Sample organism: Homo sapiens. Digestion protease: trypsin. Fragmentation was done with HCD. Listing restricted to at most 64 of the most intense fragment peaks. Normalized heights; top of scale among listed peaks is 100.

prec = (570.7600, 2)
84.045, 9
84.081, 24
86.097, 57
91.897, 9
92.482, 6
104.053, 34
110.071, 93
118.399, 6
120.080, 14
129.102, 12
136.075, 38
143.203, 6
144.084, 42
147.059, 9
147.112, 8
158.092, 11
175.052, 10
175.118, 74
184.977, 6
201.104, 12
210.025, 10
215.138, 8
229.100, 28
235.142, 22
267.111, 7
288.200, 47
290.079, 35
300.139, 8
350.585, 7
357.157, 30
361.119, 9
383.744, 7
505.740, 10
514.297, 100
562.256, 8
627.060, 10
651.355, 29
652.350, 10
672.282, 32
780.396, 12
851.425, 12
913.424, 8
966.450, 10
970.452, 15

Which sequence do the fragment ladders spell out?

In neutral form, the 2+ precursor at m/z 570.7600 has a mass of 1139.505 Da.

y ions, from the C-terminus, starting at water plus a proton (19.018):
y1 175.118: +156.100 = R
y2 288.200: +113.082 = L/I
y4 514.297: +226.097 = a gap (could be E + P, in either order)
y5 651.355: +137.058 = H
y6 780.396: +129.041 = E
y7 851.425: +71.029 = A
y8 966.450: +115.025 = D
Subtracting the last y ion from MH+: 174.06 = maybe S + S

Here is the b series, read from the N-terminus and starting from a proton (1.007):
b? 175.052: +174.045 = maybe S + S
b? 290.079: +115.027 = D
b? 361.119: +71.040 = A

Reading, N- to C-terminus: <gap 174.045>DAEH<gap 226.097>LR (unresolved stretches are given as masses). L stands for leucine or isoleucine, which have the same mass.

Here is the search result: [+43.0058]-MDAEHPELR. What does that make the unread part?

- [+43.0058]-M: calculated 174.046, observed 174.045
- PE: calculated 226.095, observed 226.097
Its calculated mass is 1139.503 Da, and the precursor gives 1139.505.

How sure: 99%
Ions assigned:
imm. E-H2O	84.045
imm. L/I	86.097
imm. M	104.053
imm. H	110.071
a1	147.059
y1-NH3	158.092
b1	175.052
y1	175.118
y2	288.200
b2	290.079
b3	361.119
y4	514.297
precursor-NH3++	562.256
y5	651.355
y6	780.396
y7	851.425
y8	966.450